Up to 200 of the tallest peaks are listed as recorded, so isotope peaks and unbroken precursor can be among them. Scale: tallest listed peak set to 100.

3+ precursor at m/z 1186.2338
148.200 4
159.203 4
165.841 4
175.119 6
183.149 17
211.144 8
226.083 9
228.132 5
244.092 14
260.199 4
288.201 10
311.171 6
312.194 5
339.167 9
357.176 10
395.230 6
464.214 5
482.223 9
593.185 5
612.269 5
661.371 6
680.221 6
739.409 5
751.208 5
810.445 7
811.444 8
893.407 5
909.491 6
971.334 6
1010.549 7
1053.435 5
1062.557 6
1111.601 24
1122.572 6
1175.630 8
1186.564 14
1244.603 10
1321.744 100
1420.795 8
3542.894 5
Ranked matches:
* ENLASDM[Oxidation]YLISQM[Oxidation]DSDQYVPITTVANLDHIK [0.90]
Modifications: oxidation on M7 and oxidation on M13 | Elemental formula: C153H242N38O55S2 | Calculated mass: 3555.6749 Da
Fragment matches: [(183.149, "internal PI-CO"), (211.144, "internal PI"), (226.083, "b2-H2O"), (228.132, "internal NL"), (244.092, "b2"), (260.199, "y2"), (339.167, "b3-H2O"), (357.176, "b3"), (612.269, "b6-H2O"), (661.371, "y12(2+)"), (739.409, "y6"), (810.445, "y7"), (1010.549, "y9"), (1053.435, "b9"), (1111.601, "y10"), (1321.744, "y12"), (1420.795, "y13")]

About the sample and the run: Material from Homo sapiens was analysed. Sample conditions: material: cells; extract: streptavidin pull-down of biotinylated proteins. Enzyme used for proteolysis: trypsin. The instrument was Q Exactive HF. Fragments with a clear isotope pattern were recalculated as singly charged ions.